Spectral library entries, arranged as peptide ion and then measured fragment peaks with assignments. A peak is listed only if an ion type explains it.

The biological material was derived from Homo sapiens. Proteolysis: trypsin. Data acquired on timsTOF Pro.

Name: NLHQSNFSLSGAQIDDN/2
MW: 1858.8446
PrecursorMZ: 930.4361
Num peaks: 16
365.198 20 b3
476.195 54 y4
521.264 26 b9^2
584.280 32 b11-18^2
604.256 100 y5
620.279 22 b12-17^2
694.334 21 b6
740.874 24 b14-17^2
802.311 32 y8-17
819.347 72 y8
841.397 33 b7
914.421 21 y9-18
928.430 21 b8
932.419 24 y9
1041.512 53 b9
1128.536 29 b10
How sure: 0.99

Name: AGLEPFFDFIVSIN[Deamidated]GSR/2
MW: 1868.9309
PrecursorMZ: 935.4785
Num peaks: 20
242.152 52 b3
300.154 22 int GLE
343.201 18 a4
371.195 53 b4
434.204 18 y4
468.247 18 b5
507.224 14 int PFFD
615.316 19 b6
634.315 46 y6
654.289 16 int PFFDF
733.387 21 y7
750.381 97 y13^2
750.883 100 y13^2 13C
762.377 26 b7
846.466 44 y8
926.453 12 prec-18^2
993.531 40 y9
1108.563 21 y10
1255.648 14 y11
1499.739 51 y13
How sure: 0.90